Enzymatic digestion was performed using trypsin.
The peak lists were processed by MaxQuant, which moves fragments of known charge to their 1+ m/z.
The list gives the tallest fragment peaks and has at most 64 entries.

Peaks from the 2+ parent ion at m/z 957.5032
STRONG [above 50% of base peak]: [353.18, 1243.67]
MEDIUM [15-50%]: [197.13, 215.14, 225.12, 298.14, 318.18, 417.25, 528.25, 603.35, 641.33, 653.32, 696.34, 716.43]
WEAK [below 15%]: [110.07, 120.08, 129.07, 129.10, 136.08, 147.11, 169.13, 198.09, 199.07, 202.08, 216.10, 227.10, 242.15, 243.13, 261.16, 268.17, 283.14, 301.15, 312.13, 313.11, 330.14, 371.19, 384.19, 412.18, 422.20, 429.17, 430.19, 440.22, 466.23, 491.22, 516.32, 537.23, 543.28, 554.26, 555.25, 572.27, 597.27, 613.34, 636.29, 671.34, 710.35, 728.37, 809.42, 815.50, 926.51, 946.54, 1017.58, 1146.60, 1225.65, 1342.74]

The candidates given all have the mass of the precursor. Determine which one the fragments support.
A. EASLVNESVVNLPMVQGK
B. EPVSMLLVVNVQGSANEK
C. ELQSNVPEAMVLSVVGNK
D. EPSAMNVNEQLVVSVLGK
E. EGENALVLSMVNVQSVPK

C, i.e. ELQSNVPEAMVLSVVGNK. The number of matched b and y ions is 1 for A, 2 for B, 16 for C, 2 for D and 1 for E.

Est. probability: 99%
Ions assigned:
- 129.10: y1-H2O+
- 147.11: y1+
- 169.13: internal-VP-CO
- 197.13: internal-VP
- 198.09: internal-QS-H2O
- 202.08: internal-SN
- 215.14: a2+
- 216.10: internal-QS
- 225.12: b2-H2O+
- 227.10: internal-PE
- 242.15: internal-LQ
- 243.13: b2+
- 261.16: y2+
- 298.14: internal-PEA
- 301.15: y3-NH3+
- 312.13: internal-QSN-H2O
- 318.18: y3+
- 330.14: internal-QSN
- 353.18: b3-H2O+
- 371.19: b3+
- 417.25: y4+
- 440.22: b4-H2O+
- 516.32: y5+
- 528.25: internal-PEAMV
- 554.26: b5-H2O+
- 555.25: b5-NH3+
- 572.27: b5+
- 603.35: y6+
- 613.34: y12-H2O++
- 641.33: internal-PEAMVL
- 653.32: b6-H2O+
- 671.34: b6+
- 716.43: y7+
- 815.50: y8+
- 946.54: y9+
- 1017.58: y10+
- 1225.65: y12-H2O+
- 1243.67: y12+
- 1342.74: y13+